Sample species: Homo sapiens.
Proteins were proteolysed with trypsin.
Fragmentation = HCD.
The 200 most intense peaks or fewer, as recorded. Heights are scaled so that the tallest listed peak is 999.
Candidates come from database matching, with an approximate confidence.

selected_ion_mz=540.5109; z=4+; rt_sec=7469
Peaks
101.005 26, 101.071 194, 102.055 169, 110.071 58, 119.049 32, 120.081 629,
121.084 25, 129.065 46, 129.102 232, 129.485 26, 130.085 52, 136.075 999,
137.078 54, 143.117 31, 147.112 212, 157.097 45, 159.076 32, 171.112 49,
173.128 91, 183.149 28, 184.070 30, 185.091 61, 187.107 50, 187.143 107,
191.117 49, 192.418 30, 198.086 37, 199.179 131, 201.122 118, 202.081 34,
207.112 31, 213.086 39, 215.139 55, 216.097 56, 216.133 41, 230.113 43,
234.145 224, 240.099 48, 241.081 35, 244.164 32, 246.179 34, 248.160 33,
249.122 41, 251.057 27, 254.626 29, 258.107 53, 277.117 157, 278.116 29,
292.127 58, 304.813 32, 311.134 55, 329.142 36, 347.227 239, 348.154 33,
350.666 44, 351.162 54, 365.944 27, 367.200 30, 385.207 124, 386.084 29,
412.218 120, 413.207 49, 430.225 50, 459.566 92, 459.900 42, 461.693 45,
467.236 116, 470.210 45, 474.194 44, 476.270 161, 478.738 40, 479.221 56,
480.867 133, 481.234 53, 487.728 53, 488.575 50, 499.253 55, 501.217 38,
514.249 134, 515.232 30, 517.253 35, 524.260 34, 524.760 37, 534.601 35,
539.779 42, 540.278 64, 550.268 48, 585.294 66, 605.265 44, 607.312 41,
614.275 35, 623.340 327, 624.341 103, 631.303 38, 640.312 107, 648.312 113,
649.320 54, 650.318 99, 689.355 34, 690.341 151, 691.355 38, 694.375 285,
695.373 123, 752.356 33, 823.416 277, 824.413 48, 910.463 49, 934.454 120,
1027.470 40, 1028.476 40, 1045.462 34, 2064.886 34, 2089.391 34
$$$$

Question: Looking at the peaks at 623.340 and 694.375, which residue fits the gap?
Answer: The gap comes to 71.035. The residue that fits is alanine (A), residue mass 71.037.

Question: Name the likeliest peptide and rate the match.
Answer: {"QTTVSNSQQAYQEAFEISK": "99%"}

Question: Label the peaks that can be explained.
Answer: {"101.071": "a1", "102.055": "Imm-E", "120.081": "Imm-F", "121.084": "Imm-F iso1", "129.102": "y1-H2O", "130.085": "y1-NH3", "136.075": "Imm-Y", "137.078": "Imm-Y iso1", "147.112": "y1", "173.128": "internal TV-CO", "184.070": "internal SN-H2O", "187.107": "internal VS", "198.086": "internal SQ-H2O", "201.122": "internal TV", "202.081": "internal SN", "213.086": "b2-NH3", "216.097": "internal SQ", "216.133": "y2-H2O", "230.113": "b2", "234.145": "y2", "240.099": "internal QE-H2O", "249.122": "internal FE-CO", "258.107": "internal QE", "277.117": "internal FE", "292.127": "internal YQ", "311.134": "internal QEA-H2O", "329.142": "internal QEA", "347.227": "y3", "348.154": "internal EAF", "412.218": "y7 2+", "413.207": "b4-NH3", "430.225": "b4", "467.236": "y8-H2O 2+", "476.270": "y4", "499.253": "b5-H2O", "517.253": "b5", "614.275": "b6-NH3", "623.340": "y5", "624.341": "y5 iso1", "631.303": "b6", "648.312": "y11-H2O 2+", "694.375": "y6", "695.373": "y6 iso1", "823.416": "y7", "824.413": "y7 iso1", "934.454": "y8-NH3", "1027.470": "b10-H2O", "1028.476": "b10-H2O iso1"}

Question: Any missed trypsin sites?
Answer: Zero missed sites.

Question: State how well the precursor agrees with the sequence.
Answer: The calculated m/z comes out at 540.5117, for an error of -1.5 ppm.